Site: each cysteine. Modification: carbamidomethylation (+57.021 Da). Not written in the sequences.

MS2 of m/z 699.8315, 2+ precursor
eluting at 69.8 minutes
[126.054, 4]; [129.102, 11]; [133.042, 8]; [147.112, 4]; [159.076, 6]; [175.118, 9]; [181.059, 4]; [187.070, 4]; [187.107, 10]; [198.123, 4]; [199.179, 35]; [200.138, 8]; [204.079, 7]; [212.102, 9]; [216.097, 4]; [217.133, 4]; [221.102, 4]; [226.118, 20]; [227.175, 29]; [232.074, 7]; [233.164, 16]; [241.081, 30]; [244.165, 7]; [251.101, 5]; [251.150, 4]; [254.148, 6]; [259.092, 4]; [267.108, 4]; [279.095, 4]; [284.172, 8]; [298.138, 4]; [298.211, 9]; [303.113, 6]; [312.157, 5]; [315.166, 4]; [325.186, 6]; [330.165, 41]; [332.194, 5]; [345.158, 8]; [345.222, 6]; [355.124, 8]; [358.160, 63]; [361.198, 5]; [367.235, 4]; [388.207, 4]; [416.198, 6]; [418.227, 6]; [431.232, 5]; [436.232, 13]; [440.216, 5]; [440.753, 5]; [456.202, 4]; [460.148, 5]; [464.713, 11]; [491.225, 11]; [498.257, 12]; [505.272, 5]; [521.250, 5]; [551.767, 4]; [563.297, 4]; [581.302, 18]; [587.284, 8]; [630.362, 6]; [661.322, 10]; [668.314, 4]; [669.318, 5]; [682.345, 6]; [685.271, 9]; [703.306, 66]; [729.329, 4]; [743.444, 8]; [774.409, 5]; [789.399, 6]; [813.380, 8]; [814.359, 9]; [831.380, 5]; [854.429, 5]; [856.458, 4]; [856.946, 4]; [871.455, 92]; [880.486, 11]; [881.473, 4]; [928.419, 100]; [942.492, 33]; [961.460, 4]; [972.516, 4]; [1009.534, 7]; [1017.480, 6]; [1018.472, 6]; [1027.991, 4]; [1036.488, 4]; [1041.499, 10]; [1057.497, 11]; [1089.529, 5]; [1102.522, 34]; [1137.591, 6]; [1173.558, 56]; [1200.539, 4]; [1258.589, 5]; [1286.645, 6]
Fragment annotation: 147.112 [y1 +K] | 244.165 [y2 +P] | 491.225 [y4 +CS] | 703.306 [y6 +PD] | 928.419 [y8 +PQ] | 464.713 [y8^2+] | 1041.499 [y9 +L] | 521.250 [y9^2+] | 259.092 [b2 +(+42.01)-TD] | 358.160 [b3 +V] | 129.102 [y1-H2O] | 456.202 [y8-NH3^2+] | 241.081 [b2-H2O] | 330.165 [a3] | 460.148 [int(PDCS)] | 133.042 [imm C(cam)]
Rank 1: (+42.01)-TDVLPQPDCSPK
Certainty: 99%
PTMs: acetylation on the N-terminus
Intensity explained: 33%
Protein match: Isoform 3 of Active breakpoint cluster region-related protein (ABR, Q12979-3)
Residues: 2-13
Observed mass: 1397.648 Da
Probably mixed in: ILACAPLYHWR [z=2] - 175.118 [y1] | 227.175 [b2] | 298.211 [b3] | 361.198 [y2] | 498.257 [y3] | 661.322 [y4] | 871.455 [y6] | 942.492 [y7] | 1102.522 [y8] | 1173.558 [y9] | 1286.645 [y10]

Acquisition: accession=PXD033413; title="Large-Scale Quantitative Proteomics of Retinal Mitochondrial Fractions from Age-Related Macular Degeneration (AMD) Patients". The sample was obtained from Homo sapiens. Sample details: material: retinal pigment epithelium, organelle-enriched fraction; clinical group: no AMD (Minnesota Grading System stage 1). Protein digestion was performed with trypsin. Tandem mass spectra were obtained on Orbitrap Fusion Lumos.